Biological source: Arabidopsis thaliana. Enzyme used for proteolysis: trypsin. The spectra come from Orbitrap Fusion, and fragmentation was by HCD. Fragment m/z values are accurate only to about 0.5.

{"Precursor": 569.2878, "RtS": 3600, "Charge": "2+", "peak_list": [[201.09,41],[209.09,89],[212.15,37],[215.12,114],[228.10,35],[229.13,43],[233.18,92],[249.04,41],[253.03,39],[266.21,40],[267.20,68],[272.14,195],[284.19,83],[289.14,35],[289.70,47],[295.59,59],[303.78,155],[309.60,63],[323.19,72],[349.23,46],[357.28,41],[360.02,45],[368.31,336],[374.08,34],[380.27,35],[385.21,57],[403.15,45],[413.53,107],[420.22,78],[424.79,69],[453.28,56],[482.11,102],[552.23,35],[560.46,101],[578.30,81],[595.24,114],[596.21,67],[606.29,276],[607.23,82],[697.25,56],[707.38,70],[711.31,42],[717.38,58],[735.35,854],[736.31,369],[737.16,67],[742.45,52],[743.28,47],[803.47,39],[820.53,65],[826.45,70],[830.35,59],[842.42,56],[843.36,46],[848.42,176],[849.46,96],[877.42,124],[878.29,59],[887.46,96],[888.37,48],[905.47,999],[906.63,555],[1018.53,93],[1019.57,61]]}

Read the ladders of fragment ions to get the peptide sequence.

In neutral form, the 2+ precursor at m/z 569.2878 has a mass of 1136.561 Da.

b series, N-terminal end first, starting from the mass of a proton (1.007):
b2 209.09: +208.08 = possibly A + H (order not shown)
b3 266.21: +57.12 = G
b4 323.19: +56.98 = G
b5 420.22: +97.03 = P
b6 606.29: +186.07 = W
b7 735.35: +129.06 = E
b8 848.42: +113.07 = L/I
b9 905.47: +57.05 = G
b10 1018.53: +113.06 = L/I
Remainder from the last b ion to MH+ minus water: 101.03 = T

Sequence with mass gaps: (208.08 Da)GGPWELGLT. Mass does not tell L from I, so L stands for either.

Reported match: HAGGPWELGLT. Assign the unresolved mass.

HA accounts for the 208.08 gap (calc. 208.096).
The whole peptide comes to 1136.561 Da, against 1136.561 measured.

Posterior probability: 99%
Labelled peaks: 905.47 (b9); 735.35 (b7); 906.63 (b9 13C); 736.31 (b7 13C); 368.31 (b7(2+)); 606.29 (b6); 272.14 (y3-18); 848.42 (b8); 303.78 (b6(2+)); 877.42 (a9); 215.12 (y2-18); 560.46 (parent-18(2+)); 887.46 (b9-18); 849.46 (b8 13C); 1018.53 (b10); 233.18 (y2); 209.09 (b2); 607.23 (b6 13C); 578.30 (a6); 420.22 (b5); 323.19 (b4); 707.38 (a7); 1019.57 (b10 13C); 830.35 (b8-18); 717.38 (b7-18); 385.21 (y4-18); 888.37 (b9-18 13C); 266.21 (b3)